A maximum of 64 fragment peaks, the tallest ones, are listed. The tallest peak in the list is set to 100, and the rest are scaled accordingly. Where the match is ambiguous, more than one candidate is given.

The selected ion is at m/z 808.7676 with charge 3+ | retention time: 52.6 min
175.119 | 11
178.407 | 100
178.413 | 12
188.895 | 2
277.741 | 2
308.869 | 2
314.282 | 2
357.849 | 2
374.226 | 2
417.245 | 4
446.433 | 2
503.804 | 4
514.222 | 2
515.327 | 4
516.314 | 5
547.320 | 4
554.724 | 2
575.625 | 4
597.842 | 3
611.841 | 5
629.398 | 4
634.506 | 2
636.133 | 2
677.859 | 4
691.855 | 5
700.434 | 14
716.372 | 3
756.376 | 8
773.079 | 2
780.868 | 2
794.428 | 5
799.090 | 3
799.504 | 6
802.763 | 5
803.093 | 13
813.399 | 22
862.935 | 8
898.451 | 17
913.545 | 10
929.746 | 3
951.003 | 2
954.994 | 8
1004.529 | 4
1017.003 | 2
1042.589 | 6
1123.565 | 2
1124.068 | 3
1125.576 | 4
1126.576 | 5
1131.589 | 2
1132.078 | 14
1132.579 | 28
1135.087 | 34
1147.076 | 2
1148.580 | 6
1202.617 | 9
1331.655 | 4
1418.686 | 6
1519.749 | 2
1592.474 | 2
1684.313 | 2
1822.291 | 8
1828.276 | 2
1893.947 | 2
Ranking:
- (tmtpro)-ARPYLTSEC(cam)ENVALVLER (very high, 99%)
PTMs: a TMTpro tag on the N-terminus and carbamidomethylation on C9 | Calculated mass: 2423.2803 Da | Mass error: +0.3 ppm | Intensity explained: 39% | Cleavages seen: 12 of 17 | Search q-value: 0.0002 | Protein: Zinc finger protein 292 (ZNF292, O60281) | Location: 88-105 | Organism: Homo sapiens | Stretches of unproven order: A1-L5, L16-E17
Ions assigned: [(175.119, "y1"), (417.245, "y3"), (516.314, "y4"), (700.434, "y6"), (799.504, "y7"), (913.545, "y8"), (1042.589, "y9"), (1202.617, "y10"), (1331.655, "y11"), (1418.686, "y12"), (1519.749, "y13"), (503.804, "b6++"), (547.320, "b7++"), (611.841, "b8++"), (691.855, "b9++"), (756.376, "b10++"), (813.399, "b11++"), (862.935, "b12++"), (898.451, "b13++"), (954.994, "b14++"), (1004.529, "b15++"), (515.327, "b2-NH3"), (802.763, "precursor-H2O+++"), (803.093, "precursor-NH3+++")]

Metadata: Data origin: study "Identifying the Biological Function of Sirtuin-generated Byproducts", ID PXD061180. The sample was obtained from Homo sapiens. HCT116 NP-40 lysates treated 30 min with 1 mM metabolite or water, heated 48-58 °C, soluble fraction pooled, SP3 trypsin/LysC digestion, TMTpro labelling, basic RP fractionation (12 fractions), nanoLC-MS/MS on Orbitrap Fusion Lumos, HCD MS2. The sample: strain: HCT116; material: cell lysate; extract: soluble fraction after 48-58 °C heat gradient; multiplexed treatments: water control, O-acetyl-ADP-ribose, ADP-ribose, nicotinamide, NAD, AMP (1 mM each). Peptides were generated by digestion with trypsin. Instrument: Orbitrap Fusion Lumos (fragmentation by HCD).